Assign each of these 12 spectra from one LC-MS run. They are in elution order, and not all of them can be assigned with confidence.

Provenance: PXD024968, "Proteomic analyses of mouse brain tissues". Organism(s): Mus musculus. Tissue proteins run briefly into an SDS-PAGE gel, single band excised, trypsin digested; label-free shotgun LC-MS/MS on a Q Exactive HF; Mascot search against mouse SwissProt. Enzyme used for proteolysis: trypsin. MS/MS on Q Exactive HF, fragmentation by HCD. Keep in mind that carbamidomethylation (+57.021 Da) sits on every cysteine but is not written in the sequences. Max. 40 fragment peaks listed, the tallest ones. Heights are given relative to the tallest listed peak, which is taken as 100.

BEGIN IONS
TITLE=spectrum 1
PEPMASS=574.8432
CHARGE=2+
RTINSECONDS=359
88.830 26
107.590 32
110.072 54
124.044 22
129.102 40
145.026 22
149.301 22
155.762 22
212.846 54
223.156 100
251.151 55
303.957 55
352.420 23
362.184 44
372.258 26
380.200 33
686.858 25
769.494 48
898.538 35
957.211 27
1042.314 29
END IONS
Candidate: HIEPAKTPKK
Confidence in the match: probable
Competing matches: none
Elemental formula: C52H89N15O14
Error: +0.4 ppm
Backbone bonds with an ion: 3 of 9
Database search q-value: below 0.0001
Source protein: Triadin (Trdn, E9Q9K5)
Marked peaks: y3 = 372.258, y7 = 769.494, y8 = 898.538, b2 = 251.151, y1-H2O = 129.102, b3-H2O = 362.184, a2 = 223.156, imm(H) = 110.072

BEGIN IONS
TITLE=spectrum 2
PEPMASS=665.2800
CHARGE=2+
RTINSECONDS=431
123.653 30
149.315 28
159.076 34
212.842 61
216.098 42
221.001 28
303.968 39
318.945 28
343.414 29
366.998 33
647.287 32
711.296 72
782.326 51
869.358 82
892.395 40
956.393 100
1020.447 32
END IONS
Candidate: ASSQSSAGAM[Oxidation]TCR
Confidence in the match: probable
Competing matches: none
Elemental formula: C48H84N18O22S2
Error: +0.4 ppm
Backbone bonds with an ion: 5 of 12
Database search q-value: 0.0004
Source protein: Myomesin 2 (Myom2, Q14BI5)
Marked peaks: y6 = 711.296, y7 = 782.326, y8 = 869.358, y9 = 956.393, b2 = 159.076, y9-CH4SO = 892.395, y10-CH4SO = 1020.447, int SQ = 216.098

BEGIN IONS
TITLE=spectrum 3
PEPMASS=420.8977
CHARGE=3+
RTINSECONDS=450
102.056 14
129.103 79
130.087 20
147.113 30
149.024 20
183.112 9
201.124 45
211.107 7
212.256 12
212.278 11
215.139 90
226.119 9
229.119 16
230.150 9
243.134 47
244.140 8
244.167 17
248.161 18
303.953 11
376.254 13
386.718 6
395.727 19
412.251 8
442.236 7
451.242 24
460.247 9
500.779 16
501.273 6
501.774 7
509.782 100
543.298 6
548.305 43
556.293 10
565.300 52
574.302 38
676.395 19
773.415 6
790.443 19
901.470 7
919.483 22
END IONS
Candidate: LEVENKGDKTK
Confidence in the match: secure
Competing matches: none
Elemental formula: C53H93N15O20
Error: -0.7 ppm
Backbone bonds with an ion: 9 of 10
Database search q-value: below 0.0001
Source protein: Myomesin-1 (Myom1, Q62234)
Marked peaks: y1 = 147.113, y2 = 248.161, y3 = 376.254, y5 = 548.305, y6 = 676.395, y7 = 790.443, y7^2+ = 395.727, y8 = 919.483, y8^2+ = 460.247, y9^2+ = 509.782, y10^2+ = 574.302, b2 = 243.134, y1-H2O = 129.103, y1-NH3 = 130.087, y2-H2O = 230.150, y7-NH3 = 773.415, y7-H2O^2+ = 386.718, y8-H2O = 901.470, y8-H2O^2+ = 451.242, y9-H2O^2+ = 500.779, y9-NH3^2+ = 501.273, y10-H2O^2+ = 565.300, a2 = 215.139, int EV-CO = 201.124, int EV-H2O = 211.107, int EV = 229.119, imm(E) = 102.056, b2 isotope = 244.140, y9-NH3^2+ isotope = 501.774

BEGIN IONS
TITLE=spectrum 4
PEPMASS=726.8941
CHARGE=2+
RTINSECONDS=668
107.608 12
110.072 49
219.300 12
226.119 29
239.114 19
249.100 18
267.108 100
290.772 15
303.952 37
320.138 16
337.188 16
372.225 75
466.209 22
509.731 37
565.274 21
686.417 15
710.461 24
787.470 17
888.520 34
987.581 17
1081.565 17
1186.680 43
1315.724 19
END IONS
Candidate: HEAQVTTSVKPQK
Confidence in the match: secure
Competing matches: none
Elemental formula: C62H105N19O21
Error: +0.3 ppm
Backbone bonds with an ion: 7 of 12
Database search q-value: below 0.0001
Source protein: Obscurin (Obscn, A2AAJ9)
Marked peaks: y3 = 372.225, y6 = 686.417, y7 = 787.470, y8 = 888.520, y9 = 987.581, y11 = 1186.680, y12 = 1315.724, b2 = 267.108, b4 = 466.209, b5 = 565.274, b10 = 1081.565, b2-H2O = 249.100, b3-H2O = 320.138, a2 = 239.114, int PQ = 226.119, imm(H) = 110.072

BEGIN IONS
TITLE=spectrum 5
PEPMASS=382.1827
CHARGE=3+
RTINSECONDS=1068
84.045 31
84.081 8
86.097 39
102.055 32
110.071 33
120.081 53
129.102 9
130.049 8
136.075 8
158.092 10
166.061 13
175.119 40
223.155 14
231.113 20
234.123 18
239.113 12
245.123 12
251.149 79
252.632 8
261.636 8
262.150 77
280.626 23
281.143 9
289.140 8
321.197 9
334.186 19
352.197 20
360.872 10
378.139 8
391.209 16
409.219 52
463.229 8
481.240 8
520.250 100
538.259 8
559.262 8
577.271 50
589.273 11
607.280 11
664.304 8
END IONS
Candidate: NEYLSEFSR
Confidence in the match: secure
Competing matches: none
Elemental formula: C50H73N13O18
Error: +5.8 ppm
Backbone bonds with an ion: 4 of 8
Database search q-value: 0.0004
Source protein: Olfactory receptor Olfr293 (Or14c40, Q7TS10)
Marked peaks: y1 = 175.119, y2 = 262.150, y3 = 409.219, y4 = 538.259, b5 = 607.280, y1-NH3 = 158.092, y2-NH3 = 245.123, y3-H2O = 391.209, y4-H2O = 520.250, imm(E-H2O) = 84.045, imm(L/I) = 86.097, imm(E) = 102.055, imm(F) = 120.081, imm(Y) = 136.075

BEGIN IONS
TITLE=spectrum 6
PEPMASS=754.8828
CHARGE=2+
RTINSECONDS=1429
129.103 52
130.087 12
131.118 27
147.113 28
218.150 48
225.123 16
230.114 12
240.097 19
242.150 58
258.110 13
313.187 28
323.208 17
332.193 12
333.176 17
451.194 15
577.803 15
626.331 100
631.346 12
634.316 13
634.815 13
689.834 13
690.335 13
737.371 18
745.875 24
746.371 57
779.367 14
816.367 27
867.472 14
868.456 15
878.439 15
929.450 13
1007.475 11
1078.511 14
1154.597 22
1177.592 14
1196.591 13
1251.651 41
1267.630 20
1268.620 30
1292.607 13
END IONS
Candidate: QEPPKIHLDCSGK
Confidence in the match: probable
Competing matches: none
Elemental formula: C64H105N19O21S
Error: +3.8 ppm
Backbone bonds with an ion: 6 of 12
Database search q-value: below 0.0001
Source protein: Myosin-binding protein C, fast-type (Mybpc2, Q5XKE0)
Marked peaks: y1 = 147.113, y4 = 451.194, y7 = 816.367, y8 = 929.450, y10 = 1154.597, y10^2+ = 577.803, y11 = 1251.651, y11^2+ = 626.331, b2 = 258.110, y1-H2O = 129.103, y1-NH3 = 130.087, b2-H2O = 240.097, a2 = 230.114, p-H2O^2+ = 745.875, p-NH3^2+ = 746.371, int PPK = 323.208

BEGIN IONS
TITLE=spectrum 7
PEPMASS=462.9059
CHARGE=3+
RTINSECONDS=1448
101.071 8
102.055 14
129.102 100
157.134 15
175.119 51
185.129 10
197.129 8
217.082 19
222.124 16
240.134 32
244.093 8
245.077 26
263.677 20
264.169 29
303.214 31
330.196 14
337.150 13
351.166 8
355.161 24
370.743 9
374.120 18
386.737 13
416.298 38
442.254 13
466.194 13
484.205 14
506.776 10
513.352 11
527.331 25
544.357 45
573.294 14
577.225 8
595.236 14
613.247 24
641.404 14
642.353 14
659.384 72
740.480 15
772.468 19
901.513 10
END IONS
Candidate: ENNEQLLDQRK
Confidence in the match: favoured
Competing matches: ENNEQLDLQRK (outside chance)
The order of two neighbouring residues is in doubt.
Marked peaks for the leading candidate: y2 = 303.214, y5 = 659.384, y5^2+ = 330.196, y6 = 772.468, y6^2+ = 386.737, b2 = 244.093, y1-H2O = 129.102, y5-NH3 = 642.353, y7-NH3^2+ = 442.254, y8-NH3^2+ = 506.776, a1 = 102.055, imm(Q) = 101.071

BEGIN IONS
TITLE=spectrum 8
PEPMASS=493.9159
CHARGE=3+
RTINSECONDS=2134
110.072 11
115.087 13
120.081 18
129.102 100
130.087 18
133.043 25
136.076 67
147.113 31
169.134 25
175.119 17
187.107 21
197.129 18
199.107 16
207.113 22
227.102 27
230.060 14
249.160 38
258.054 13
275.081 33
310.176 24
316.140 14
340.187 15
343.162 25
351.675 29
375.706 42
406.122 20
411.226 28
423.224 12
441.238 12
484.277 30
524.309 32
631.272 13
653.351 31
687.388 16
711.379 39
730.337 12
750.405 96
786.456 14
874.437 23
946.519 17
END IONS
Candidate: CNMKPVPELTYK
Confidence in the match: secure
Competing matches: none
Elemental formula: C65H106N16O19S2
Error: -0.2 ppm
Backbone bonds with an ion: 10 of 11
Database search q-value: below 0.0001
Source protein: Titin (Ttn, A2ASS6)
Marked peaks: y1 = 147.113, y2 = 310.176, y3 = 411.226, y4 = 524.309, y5 = 653.351, y6 = 750.405, y6^2+ = 375.706, y8 = 946.519, b2 = 275.081, b3 = 406.122, b5 = 631.272, b5^2+ = 316.140, b6 = 730.337, y1-H2O = 129.102, y1-NH3 = 130.087, b2-NH3 = 258.054, a1 = 133.043, int PV-CO = 169.134, int PV = 197.129, int PE-CO = 199.107, int PE = 227.102, int PEL = 340.187, int PVPE = 423.224, int PELT = 441.238, imm(Y) = 136.076

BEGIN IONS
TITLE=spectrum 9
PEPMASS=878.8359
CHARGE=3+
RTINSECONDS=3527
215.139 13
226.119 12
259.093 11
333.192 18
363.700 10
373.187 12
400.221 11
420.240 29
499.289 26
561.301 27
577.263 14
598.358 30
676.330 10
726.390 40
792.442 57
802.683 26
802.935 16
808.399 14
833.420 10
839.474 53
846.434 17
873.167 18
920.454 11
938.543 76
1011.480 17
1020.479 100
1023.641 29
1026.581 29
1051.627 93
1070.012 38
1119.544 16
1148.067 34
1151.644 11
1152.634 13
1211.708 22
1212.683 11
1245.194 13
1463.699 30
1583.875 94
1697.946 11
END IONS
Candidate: RVGEAVNLVIPFQGKPRPELTWK
Confidence in the match: probable
Competing matches: none
Elemental formula: C122H196N34O31
Error: +2.0 ppm
Backbone bonds with an ion: 6 of 22
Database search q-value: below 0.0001
Source protein: Myosin-binding protein C, slow-type (Mybpc1, A0A571BEN1)
Marked peaks: y2 = 333.192, y8 = 1026.581, y13 = 1583.875, y13^2+ = 792.442, b7 = 726.390, b7^2+ = 363.700, b8 = 839.474, b8^2+ = 420.240, b9 = 938.543, b10 = 1051.627, b21^2+ = 1151.644, y20-H2O^2+ = 1152.634, p-NH3^3+ = 873.167, int LT = 215.139, int PFQ = 373.187

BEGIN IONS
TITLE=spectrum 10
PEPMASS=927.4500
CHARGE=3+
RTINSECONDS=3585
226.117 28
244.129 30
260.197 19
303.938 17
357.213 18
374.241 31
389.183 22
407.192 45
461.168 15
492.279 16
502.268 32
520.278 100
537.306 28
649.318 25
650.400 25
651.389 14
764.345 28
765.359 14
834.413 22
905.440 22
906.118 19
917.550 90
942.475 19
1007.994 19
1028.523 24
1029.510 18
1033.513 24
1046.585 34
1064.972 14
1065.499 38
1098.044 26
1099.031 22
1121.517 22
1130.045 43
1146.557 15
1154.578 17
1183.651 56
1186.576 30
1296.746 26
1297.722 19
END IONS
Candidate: YDKIEDMAM[Oxidation]M[Oxidation]THLHEPGVLYNLK
Confidence in the match: outside chance
Competing matches: YDKIEDM[Oxidation]AMM[Oxidation]THLHEPGVLYNLK (outside chance); YDKIEDM[Oxidation]AM[Oxidation]MTHLHEPGVLYNLK (outside chance)
The site of the modification is ambiguous.
Source protein: Myosin-8 (Myh8, P13542)
Marked peaks for the leading candidate: y2 = 260.197, y3 = 374.241, y4 = 537.306, y5 = 650.400, b3 = 407.192, b4 = 520.278, b5 = 649.318, b6 = 764.345, y3-NH3 = 357.213, b3-H2O = 389.183, b4-H2O = 502.268, a4 = 492.279

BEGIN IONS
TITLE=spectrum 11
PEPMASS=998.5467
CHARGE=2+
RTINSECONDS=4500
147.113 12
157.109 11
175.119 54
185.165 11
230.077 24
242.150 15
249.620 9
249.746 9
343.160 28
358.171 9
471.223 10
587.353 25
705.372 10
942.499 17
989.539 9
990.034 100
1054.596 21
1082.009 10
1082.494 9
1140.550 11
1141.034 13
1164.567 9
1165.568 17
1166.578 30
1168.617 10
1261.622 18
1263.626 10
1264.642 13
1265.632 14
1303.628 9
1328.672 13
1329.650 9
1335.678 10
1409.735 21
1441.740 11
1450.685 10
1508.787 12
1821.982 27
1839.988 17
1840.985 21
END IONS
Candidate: RWLVLCNPGLAEVIAER
Confidence in the match: secure
Competing matches: none
Elemental formula: C89H146N26O24S
Error: +3.2 ppm
Backbone bonds with an ion: 8 of 16
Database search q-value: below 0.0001
Source protein: Glycogen phosphorylase, muscle form (Pygm, Q9WUB3)
Marked peaks: y1 = 175.119, y5 = 587.353, y10 = 1054.596, y11 = 1168.617, y12 = 1328.672, y13 = 1441.740, y16 = 1839.988, b7 = 942.499, b12 = 1409.735, b12^2+ = 705.372, b13 = 1508.787, b16 = 1821.982, y1-H2O = 157.109, y3-NH3 = 358.171, p-H2O^2+ = 989.539, p-NH3^2+ = 990.034, int GLA = 242.150, y16 isotope = 1840.985

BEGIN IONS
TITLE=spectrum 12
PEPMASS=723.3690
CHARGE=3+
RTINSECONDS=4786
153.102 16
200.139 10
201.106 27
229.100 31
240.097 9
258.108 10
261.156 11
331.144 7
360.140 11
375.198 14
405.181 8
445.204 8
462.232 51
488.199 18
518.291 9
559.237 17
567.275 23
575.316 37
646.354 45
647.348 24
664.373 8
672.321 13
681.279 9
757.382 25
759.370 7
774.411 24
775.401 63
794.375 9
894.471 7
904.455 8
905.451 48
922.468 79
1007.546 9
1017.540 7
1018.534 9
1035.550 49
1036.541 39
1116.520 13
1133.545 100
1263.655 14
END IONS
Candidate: KIEFEQFLPMMQAISNNK
Confidence in the match: secure
Competing matches: none
Elemental formula: C97H154N24O28S2
Error: +2.1 ppm
Backbone bonds with an ion: 10 of 17
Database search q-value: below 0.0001
Source protein: Myosin light chain 1/3, skeletal muscle isoform (Myl1, P05977)
Marked peaks: y2 = 261.156, y3 = 375.198, y4 = 462.232, y5 = 575.316, y6 = 646.354, y7 = 774.411, y8 = 905.451, y10 = 1133.545, y10^2+ = 567.275, b6 = 775.401, b7 = 922.468, b8 = 1035.550, b10 = 1263.655, y4-NH3 = 445.204, y10-NH3 = 1116.520, b6-H2O = 757.382, b7-H2O = 904.455, b8-H2O = 1017.540, b8-NH3 = 1018.534, a7 = 894.471, int PM-CO = 201.106, int PM = 229.100, int EQ-H2O = 240.097, int EQ = 258.108, int MQA = 331.144, int PMM = 360.140, int PMMQ = 488.199, int PMMQA = 559.237, int PMMQAI = 672.321